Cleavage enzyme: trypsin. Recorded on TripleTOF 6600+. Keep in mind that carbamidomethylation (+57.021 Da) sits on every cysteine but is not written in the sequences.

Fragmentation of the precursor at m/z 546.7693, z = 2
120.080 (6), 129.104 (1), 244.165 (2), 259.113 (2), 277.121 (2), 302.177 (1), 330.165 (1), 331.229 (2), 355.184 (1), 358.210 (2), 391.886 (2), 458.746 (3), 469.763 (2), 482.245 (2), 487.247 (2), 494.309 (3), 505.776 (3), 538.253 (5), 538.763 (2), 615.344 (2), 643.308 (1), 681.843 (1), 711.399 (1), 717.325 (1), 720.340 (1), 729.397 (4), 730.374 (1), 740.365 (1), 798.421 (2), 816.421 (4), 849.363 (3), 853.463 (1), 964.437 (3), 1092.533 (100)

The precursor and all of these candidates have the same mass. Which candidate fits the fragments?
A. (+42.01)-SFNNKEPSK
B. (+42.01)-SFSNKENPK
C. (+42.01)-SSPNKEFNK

Candidate B.

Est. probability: 99%
Peak labels:
p	1092.53
F immonium	120.08
p-NH3²⁺	538.25
y7	816.42
y6	729.40
b7	849.36
b2	277.12
y4	487.25
y8²⁺	482.25
y2	244.17
y7-H2O	798.42
y5	615.34
y3	358.21
b6-H2O	717.33